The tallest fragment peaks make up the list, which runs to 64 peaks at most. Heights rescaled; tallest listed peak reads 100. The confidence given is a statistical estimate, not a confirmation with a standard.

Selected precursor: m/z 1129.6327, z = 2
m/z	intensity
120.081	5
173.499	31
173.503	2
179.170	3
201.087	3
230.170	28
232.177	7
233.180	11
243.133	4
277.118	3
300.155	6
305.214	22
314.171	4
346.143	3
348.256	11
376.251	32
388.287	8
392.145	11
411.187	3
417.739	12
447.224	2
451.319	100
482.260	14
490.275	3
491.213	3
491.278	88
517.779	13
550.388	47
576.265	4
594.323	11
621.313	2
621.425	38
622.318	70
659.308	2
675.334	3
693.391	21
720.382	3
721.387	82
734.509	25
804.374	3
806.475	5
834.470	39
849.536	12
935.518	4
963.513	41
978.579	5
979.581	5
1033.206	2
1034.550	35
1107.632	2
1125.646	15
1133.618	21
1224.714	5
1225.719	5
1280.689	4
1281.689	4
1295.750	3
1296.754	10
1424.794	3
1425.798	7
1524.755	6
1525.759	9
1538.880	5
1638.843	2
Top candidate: (+304.21)-ADMVIEAVFEDLAVK(+304.21)
Probability: 0.99
Modifications: a TMTpro tag on the N-terminus and a TMTpro tag on K15
Formula: C90[13C]14H170N18[15N]4O30S
Monoisotopic mass: 2257.2525 Da
Mass error: -0.7 ppm
Intensity explained: 82%
Backbone bonds with an ion: 14 of 14
Protein match: Trifunctional enzyme subunit alpha, mitochondrial (Hadha, Q64428)
Location: 441-455
Species: Rattus norvegicus
Interpreted peaks: 451.319 y1 +K(+304.21) | 550.388 y2 +V | 621.425 y3 +A | 734.509 y4 +L | 849.536 y5 +D | 978.579 y6 +E | 1125.646 y7 +F | 1224.714 y8 +V | 1295.750 y9 +A | 1424.794 y10 +E | 376.251 b1 +(+304.21)-A | 491.278 b2 +D | 622.318 b3 +M | 721.387 b4 +V | 834.470 b5 +I | 963.513 b6 +E | 1034.550 b7 +A | 1133.618 b8 +V | 1280.689 b9 +F | 1524.755 b11 +ED | 1107.632 y7-18 | 348.256 a1 | 594.323 a3 | 693.391 a4 | 806.475 a5 | 935.518 a6 | 201.087 int(EA) | 243.133 int(IE) | 277.118 int(FE) | 300.155 int(EAV) | 314.171 int(IEA) | 346.143 int(DMV) | 392.145 int(FED) | 447.224 int(EAVF) | 491.213 int(VFED) | 120.081 immonium F | 305.214 cleaved tag | 979.581 y6 iso1 | 1225.719 y8 iso1 | 1281.689 b9 iso1 | 1525.759 b11 iso1

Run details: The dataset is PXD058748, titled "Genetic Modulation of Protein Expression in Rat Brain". Species sampled: Rattus norvegicus. Sample conditions: material: whole brain. Digested with trypsin. The instrument in this experiment was Orbitrap Fusion; ions were fragmented by HCD.